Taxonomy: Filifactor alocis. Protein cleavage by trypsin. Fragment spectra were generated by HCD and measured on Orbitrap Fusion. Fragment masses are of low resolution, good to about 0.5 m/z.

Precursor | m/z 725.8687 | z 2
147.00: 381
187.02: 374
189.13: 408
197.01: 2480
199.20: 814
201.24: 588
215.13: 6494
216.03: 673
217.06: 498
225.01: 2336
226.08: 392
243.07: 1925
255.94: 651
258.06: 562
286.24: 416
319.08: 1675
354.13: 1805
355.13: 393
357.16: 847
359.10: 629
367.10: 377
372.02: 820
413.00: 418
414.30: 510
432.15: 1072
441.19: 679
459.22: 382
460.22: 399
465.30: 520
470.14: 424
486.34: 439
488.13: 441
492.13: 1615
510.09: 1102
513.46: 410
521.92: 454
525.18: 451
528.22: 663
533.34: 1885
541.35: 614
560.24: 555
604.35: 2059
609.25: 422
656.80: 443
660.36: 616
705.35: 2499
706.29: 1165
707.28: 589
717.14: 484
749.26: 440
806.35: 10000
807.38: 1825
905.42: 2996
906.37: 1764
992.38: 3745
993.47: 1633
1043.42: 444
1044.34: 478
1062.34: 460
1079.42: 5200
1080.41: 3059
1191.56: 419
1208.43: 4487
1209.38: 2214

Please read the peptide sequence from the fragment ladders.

With a charge of 2+, the precursor at m/z 725.8687 amounts to 1449.723 Da as a neutral molecule.

y series from the C-terminal end, starting value H2O + H+ (19.018):
y1 147.00: +127.98 = K/Q
y3 319.08: +172.08 = a gap that fits A + T, or D + G (order open)
y4 432.15: +113.07 = L/I
y5 533.34: +101.19 = T
y6 604.35: +71.01 = A
y7 705.35: +101.00 = T
y8 806.35: +101.00 = T
y9 905.42: +99.07 = V
y10 992.38: +86.96 = S
y11 1079.42: +87.04 = S
y12 1208.43: +129.01 = E
From: last y ion; to: whole peptide (MH+); difference: 242.30 = a gap that fits E + L/I, or K/Q + N (order open)

The b ions, taken from the N-terminus, build up from a proton (1.007):
b2 243.07: +242.06 = a gap that fits E + L/I, or K/Q + N (order open)
b3 372.02: +128.95 = E
b4 459.22: +87.20 = S

Reading, N- to C-terminus: [gap 242.06]ESSVTTATL[gap 172.08](K/Q) (unresolved stretches are given as masses). I and L are not distinguished.

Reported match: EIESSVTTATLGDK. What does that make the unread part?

242.06 = EI (calculated 242.127)
172.08 = GD (calculated 172.048)
The peptide's calculated mass is 1449.720 Da.

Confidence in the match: confident
Explained peaks:
m/z 806.35: y8
m/z 215.13: a2
m/z 1079.42: y11
m/z 1208.43: y12
m/z 992.38: y10
m/z 1080.41: y11 13C
m/z 905.42: y9
m/z 705.35: y7
m/z 225.01: b2-H2O
m/z 1209.38: y12 13C
m/z 604.35: y6
m/z 243.07: b2
m/z 533.34: y5
m/z 807.38: y8 13C
m/z 354.13: b3-H2O
m/z 906.37: y9 13C
m/z 319.08: y3
m/z 993.47: y10 13C
m/z 706.29: y7 13C
m/z 432.15: y4
m/z 372.02: b3
m/z 441.19: b4-H2O
m/z 528.22: b5-H2O
m/z 414.30: y4-H2O
m/z 1191.56: y12-NH3
m/z 355.13: b3-H2O 13C
m/z 459.22: b4
m/z 147.00: y1